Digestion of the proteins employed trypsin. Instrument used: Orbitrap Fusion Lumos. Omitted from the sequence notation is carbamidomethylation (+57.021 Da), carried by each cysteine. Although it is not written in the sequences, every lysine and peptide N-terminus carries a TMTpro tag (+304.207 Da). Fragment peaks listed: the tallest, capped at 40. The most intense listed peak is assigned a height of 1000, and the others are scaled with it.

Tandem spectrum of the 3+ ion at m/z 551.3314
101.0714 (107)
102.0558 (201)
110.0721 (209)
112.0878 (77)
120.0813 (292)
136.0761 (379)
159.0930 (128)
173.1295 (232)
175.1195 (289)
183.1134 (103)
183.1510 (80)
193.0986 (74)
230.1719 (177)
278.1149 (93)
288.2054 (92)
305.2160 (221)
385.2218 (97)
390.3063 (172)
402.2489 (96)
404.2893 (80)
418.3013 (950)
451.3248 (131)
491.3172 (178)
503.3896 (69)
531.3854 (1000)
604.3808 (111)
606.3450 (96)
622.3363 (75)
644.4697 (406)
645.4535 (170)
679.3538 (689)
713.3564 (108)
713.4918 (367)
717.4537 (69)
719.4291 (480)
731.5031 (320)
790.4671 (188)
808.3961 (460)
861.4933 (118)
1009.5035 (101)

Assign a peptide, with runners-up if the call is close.
LILSLEGGYNLR
Probability: 0.99
Also possible: none

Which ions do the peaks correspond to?
immonium E = 102.0558, immonium R-NH3 = 112.0878, immonium Y = 136.0761, y1 = 175.1195, int(YN) = 278.1149, y2 = 288.2054, whole tag = 305.2160, y3-NH3 = 385.2218, a1 = 390.3063, y3 = 402.2489, b1 = 418.3013, a2 = 503.3896, b2 = 531.3854, y5 = 622.3363, b3 = 644.4697, y6 = 679.3538, b4-H2O = 713.4918, b4 = 731.5031, y7 = 808.3961